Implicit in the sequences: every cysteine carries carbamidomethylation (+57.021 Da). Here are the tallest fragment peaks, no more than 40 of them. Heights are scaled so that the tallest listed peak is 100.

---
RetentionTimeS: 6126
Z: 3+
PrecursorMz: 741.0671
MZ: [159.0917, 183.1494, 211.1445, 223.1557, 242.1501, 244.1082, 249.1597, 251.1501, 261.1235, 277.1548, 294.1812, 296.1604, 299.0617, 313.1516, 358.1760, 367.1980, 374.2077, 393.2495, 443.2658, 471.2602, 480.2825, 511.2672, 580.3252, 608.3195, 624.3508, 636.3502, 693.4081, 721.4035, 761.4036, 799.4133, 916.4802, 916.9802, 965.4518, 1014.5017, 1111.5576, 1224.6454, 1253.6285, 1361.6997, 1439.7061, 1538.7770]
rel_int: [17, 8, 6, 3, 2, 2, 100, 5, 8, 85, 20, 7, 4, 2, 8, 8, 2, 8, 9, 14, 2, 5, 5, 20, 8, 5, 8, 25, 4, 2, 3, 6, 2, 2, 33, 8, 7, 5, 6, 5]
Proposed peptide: IYIPPYLHLPSQYGWVFK
Confidence in the match: secure, 99%
Modifications: none | Formula: C113H157N23O24 | Monoisotopic mass: 2220.1772 Da | Precursor mass error: +1.0 ppm | Share of listed intensity explained: 84%
Peaks accounted for: W immonium 159.09; int IP-CO 183.15; int IP 211.14; int LH-CO 223.16; int GW 244.11; a2 249.16; int LH 251.15; int PY 261.12; b2 277.15; y2 294.18; int PSQ 313.15; int PPY 358.18; int YIP 374.21; y3 393.25; int YIPP 471.26; int PYLH 511.27; int PPYLH 608.32; int PYLHL 624.35; y5 636.35; int PPYLHL 721.40; y6 799.41; y15 2+ 916.48; y8 1014.50; y9 1111.56; y10 1224.65; y11 1361.70

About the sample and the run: Digest: trypsin. Spectra from Q Exactive.